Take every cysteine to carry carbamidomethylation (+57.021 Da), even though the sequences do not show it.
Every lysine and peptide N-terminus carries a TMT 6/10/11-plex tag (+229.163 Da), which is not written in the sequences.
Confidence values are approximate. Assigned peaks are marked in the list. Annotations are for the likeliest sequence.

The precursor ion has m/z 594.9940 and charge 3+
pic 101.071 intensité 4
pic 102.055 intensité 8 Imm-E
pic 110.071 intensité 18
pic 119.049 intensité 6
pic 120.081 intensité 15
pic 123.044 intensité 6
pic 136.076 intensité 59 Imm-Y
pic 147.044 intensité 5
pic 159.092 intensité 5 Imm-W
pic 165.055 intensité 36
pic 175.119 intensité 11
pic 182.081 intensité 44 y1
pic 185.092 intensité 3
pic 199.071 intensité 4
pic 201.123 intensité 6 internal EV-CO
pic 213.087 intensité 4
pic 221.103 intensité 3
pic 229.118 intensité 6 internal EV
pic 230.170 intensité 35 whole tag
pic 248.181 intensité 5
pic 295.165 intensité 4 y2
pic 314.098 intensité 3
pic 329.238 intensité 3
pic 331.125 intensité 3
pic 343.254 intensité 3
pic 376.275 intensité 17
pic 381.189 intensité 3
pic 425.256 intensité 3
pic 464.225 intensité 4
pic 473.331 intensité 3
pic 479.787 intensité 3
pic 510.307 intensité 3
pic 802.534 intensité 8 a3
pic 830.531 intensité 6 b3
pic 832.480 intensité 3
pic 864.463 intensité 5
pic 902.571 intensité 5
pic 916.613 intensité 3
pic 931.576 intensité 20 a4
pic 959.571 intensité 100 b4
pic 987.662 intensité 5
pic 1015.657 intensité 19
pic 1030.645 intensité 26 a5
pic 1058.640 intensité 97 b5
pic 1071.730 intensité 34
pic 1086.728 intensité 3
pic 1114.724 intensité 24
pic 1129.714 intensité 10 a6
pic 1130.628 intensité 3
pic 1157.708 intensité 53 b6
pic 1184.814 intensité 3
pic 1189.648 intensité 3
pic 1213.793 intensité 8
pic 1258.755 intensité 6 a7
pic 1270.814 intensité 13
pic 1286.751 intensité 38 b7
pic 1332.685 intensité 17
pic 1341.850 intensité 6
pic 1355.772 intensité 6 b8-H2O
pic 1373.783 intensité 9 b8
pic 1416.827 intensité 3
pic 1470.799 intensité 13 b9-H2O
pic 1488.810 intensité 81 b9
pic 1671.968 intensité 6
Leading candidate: KGWEVVESDLY
Confidence: secure
Modified residues: only the fixed ones
Formula: C77[13C]8H129N15[15N]2O24
Calculated mass: 1781.9605 Da
Share of listed intensity explained: 66%
Observed mass: 1781.960 Da
Order taken from the database: K1-W3

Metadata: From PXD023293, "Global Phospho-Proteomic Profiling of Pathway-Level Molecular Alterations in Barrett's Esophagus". Organism of origin: Homo sapiens. Experimental condition: material: esophageal biopsy; multiplexed: Barrett's esophagus, paired adjacent normal and non-Barrett's control biopsies. Digestion of the proteins employed trypsin. For these measurements the instrument was Q Exactive HF-X. Peaks come from MaxQuant's processed lists, in which most multiply charged fragments are given as 1+.